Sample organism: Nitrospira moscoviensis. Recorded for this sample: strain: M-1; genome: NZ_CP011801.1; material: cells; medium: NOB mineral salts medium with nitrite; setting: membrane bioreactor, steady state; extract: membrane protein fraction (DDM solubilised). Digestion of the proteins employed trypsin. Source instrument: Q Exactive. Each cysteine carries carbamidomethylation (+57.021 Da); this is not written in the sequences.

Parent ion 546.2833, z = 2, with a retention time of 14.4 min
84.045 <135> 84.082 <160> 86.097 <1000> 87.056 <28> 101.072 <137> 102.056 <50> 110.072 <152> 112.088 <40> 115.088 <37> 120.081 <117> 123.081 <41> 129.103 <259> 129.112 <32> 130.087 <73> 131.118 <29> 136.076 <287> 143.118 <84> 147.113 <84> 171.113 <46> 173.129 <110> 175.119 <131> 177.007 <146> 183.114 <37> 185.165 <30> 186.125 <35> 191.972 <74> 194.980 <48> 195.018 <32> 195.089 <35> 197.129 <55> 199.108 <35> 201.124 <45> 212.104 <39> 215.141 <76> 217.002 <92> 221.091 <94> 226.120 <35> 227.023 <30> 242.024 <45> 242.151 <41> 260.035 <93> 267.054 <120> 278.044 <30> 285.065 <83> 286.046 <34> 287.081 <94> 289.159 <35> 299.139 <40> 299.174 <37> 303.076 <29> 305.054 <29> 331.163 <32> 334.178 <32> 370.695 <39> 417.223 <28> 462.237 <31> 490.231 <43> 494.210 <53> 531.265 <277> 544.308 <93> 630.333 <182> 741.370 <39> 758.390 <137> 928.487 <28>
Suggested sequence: YGIQVGGQNR
Reliability: firm
Theoretical neutral mass: 1090.5520 Da; Bond coverage: 8 of 9; Protein: Pyrroline-5-carboxylate reductase (proC, A0A0K2G8X8); Location: 54-63; Order not shown by the fragments: none
Fragment annotation:
175.119  y1
289.159  y2
417.223  y3
531.265  y5
630.333  y6
758.390  y7
928.487  y9
221.091  b2
334.178  b3
462.237  b4
741.370  y7-NH3
143.118  internal GI-CO
171.113  internal GI
242.151  internal IQ
299.174  internal GIQ
84.045  immonium Q-NH3
86.097  immonium L/I
87.056  immonium N
101.072  immonium Q
112.088  immonium R-NH3
129.112  immonium R
136.076  immonium Y